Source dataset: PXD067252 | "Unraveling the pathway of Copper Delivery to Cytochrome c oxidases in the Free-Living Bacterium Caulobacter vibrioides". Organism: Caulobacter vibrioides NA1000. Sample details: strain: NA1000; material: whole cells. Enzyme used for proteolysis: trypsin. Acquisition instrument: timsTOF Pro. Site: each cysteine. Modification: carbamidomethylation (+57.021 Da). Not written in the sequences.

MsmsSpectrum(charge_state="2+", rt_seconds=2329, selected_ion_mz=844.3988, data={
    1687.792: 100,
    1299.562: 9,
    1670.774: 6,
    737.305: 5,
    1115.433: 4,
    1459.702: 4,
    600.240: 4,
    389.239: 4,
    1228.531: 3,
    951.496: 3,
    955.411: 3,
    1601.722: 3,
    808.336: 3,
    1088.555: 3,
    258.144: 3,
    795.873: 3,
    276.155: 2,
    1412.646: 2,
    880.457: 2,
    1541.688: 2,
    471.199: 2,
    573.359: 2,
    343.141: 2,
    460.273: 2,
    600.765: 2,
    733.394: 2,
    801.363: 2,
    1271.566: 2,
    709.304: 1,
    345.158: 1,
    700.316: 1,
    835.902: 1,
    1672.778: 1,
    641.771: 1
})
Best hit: PMNQEHAFCLAIEK
ID confidence: 0.99
Mods: only the fixed ones
Theoretical neutral mass: 1686.7858 Da
Error: -1.6 ppm
Protein: NADH-quinone oxidoreductase subunit D (nuoD, Q9A6X4)
Protein positions: 77-90
Protein's organism: Caulobacter vibrioides
Peaks accounted for: 258.144: y2-H2O | 276.155: y2 | 343.141: b3 | 345.158: int. CLA | 389.239: y3 | 460.273: y4 | 471.199: b4 | 573.359: y5 | 600.240: b5 | 641.771: b11-NH3++ | 709.304: a6 | 733.394: y6 | 737.305: b6 | 795.873: y13++ | 808.336: b7 | 880.457: y7 | 951.496: y8 | 955.411: b8 | 1088.555: y9 | 1115.433: b9 | 1228.531: b10 | 1271.566: a11 | 1299.562: b11 | 1412.646: b12 | 1459.702: y12 | 1541.688: b13 | 1687.792: precursor